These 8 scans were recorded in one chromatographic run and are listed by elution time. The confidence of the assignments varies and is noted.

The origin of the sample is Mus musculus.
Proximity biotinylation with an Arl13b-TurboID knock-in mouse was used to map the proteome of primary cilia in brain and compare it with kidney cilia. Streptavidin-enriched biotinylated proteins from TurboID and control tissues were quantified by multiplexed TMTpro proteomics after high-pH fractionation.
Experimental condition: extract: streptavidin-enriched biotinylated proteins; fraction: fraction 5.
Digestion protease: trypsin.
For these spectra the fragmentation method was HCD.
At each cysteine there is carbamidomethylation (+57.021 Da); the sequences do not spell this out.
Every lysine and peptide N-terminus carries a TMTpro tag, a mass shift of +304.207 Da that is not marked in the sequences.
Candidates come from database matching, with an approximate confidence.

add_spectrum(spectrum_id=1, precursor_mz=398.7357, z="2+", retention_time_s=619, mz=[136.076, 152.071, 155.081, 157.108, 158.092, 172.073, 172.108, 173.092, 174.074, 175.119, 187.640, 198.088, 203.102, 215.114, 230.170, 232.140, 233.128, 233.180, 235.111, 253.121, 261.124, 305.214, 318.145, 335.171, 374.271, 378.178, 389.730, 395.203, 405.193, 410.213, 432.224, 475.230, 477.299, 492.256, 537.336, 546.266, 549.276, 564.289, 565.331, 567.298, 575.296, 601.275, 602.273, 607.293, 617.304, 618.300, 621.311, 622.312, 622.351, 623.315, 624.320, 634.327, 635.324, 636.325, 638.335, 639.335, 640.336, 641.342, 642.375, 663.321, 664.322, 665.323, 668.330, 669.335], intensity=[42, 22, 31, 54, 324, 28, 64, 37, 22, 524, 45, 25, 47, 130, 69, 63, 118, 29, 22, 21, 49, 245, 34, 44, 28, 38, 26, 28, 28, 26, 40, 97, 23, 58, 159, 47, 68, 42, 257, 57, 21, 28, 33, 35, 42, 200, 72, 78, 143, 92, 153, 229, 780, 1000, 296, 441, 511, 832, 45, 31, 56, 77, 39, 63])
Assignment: not identified

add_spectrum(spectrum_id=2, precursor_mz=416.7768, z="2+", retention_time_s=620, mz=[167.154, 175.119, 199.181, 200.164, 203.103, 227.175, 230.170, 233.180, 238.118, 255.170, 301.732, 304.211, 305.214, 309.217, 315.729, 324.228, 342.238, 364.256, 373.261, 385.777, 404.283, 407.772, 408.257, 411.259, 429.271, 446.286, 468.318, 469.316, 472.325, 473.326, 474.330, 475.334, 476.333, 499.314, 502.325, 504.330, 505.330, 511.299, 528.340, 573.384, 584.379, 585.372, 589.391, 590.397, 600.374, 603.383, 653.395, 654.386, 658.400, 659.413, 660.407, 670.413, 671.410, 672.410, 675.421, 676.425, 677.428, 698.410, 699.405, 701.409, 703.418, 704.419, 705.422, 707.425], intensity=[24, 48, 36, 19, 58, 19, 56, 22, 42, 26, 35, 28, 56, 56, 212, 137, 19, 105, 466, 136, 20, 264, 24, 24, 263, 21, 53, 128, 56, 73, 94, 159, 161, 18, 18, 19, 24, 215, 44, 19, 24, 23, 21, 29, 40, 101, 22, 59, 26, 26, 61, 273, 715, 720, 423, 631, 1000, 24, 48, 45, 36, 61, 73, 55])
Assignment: unidentified

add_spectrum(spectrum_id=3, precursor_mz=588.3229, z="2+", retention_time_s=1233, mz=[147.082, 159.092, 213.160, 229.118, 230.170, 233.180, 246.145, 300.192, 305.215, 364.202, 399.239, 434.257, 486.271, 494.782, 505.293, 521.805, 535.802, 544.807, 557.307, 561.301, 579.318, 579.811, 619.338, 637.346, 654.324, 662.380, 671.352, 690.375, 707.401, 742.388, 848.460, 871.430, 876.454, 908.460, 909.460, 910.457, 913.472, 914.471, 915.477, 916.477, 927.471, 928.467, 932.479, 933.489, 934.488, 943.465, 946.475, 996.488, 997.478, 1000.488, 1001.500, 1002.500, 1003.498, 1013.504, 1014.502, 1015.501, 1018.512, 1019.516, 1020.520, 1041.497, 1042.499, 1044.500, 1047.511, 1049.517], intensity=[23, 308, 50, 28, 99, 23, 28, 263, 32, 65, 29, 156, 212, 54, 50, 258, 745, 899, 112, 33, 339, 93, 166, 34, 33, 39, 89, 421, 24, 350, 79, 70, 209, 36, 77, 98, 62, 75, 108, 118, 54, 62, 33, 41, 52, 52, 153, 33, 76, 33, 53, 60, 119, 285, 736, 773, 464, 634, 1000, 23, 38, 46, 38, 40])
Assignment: no confident match

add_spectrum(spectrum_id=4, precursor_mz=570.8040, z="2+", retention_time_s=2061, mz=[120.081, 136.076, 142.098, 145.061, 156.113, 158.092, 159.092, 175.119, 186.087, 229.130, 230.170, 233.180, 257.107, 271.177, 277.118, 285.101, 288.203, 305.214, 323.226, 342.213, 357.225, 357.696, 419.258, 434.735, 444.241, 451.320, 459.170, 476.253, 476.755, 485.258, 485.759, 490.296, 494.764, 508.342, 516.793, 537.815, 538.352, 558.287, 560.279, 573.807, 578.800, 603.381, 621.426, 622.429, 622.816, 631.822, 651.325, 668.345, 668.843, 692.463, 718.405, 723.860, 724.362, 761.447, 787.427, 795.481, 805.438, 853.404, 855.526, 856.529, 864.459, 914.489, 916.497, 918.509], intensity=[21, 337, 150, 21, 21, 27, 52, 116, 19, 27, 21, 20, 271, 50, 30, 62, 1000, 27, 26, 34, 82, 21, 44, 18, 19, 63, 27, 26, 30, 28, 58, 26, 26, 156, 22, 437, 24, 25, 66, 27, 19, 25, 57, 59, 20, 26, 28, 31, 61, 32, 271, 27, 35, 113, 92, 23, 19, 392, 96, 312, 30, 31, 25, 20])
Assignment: no peptide assigned

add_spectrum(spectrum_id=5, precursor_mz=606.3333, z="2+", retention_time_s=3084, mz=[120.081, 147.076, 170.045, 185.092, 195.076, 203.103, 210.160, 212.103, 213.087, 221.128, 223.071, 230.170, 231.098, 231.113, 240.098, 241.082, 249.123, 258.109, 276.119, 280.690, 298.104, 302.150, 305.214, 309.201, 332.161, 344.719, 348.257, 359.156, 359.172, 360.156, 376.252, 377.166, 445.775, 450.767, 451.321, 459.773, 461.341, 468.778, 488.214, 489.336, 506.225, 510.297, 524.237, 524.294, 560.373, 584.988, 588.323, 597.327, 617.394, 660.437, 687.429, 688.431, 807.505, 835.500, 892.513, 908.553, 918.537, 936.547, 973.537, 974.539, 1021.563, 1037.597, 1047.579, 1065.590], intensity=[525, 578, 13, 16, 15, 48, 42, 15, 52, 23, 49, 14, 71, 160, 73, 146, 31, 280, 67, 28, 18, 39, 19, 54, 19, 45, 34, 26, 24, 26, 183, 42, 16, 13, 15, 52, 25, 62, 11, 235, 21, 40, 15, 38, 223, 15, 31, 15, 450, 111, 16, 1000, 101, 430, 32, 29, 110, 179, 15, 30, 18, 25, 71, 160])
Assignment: not identified

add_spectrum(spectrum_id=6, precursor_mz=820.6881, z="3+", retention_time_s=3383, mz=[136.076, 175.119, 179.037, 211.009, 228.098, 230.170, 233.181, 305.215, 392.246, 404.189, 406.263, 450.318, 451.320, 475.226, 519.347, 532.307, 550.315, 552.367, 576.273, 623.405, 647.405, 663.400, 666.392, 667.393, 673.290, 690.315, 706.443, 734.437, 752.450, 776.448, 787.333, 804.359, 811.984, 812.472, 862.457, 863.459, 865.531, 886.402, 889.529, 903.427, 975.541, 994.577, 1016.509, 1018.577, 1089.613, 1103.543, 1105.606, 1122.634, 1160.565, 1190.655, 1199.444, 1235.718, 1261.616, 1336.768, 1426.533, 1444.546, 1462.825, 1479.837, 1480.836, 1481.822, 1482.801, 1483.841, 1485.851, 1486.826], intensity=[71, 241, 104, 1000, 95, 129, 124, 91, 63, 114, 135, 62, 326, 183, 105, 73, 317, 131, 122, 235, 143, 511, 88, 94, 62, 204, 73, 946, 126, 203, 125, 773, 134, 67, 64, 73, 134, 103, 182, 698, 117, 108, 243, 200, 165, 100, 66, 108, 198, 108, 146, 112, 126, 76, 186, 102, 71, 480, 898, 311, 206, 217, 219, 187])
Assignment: unknown

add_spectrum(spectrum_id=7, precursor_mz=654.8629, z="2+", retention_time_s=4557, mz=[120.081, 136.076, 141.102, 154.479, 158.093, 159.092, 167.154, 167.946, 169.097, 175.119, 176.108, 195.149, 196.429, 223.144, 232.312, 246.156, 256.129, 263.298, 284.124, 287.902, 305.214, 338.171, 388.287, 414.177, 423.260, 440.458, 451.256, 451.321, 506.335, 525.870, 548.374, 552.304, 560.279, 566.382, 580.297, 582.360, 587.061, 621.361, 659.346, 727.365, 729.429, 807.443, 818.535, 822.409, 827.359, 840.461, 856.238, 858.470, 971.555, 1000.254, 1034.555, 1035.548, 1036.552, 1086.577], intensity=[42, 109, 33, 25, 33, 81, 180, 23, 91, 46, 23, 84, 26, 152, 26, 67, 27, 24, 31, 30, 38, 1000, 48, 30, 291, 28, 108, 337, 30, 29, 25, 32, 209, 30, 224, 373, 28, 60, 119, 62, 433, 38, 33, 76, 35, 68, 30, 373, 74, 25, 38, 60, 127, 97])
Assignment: no confident match

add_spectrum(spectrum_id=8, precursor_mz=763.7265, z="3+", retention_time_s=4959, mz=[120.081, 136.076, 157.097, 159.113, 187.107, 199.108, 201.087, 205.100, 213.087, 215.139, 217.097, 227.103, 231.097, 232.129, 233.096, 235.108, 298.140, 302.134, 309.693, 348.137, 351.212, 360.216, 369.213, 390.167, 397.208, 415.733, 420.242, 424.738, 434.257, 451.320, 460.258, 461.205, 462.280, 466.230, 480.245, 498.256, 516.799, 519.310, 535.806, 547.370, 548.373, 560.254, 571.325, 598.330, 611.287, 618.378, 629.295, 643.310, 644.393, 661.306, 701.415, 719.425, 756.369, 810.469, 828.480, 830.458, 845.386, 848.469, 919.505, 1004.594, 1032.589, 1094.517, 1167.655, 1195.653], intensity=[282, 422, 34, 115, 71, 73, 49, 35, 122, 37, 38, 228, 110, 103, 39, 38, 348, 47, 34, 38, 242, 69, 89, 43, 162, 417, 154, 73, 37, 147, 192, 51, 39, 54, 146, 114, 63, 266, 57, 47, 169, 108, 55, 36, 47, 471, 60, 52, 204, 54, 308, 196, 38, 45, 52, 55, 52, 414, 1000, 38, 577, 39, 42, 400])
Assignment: no peptide assigned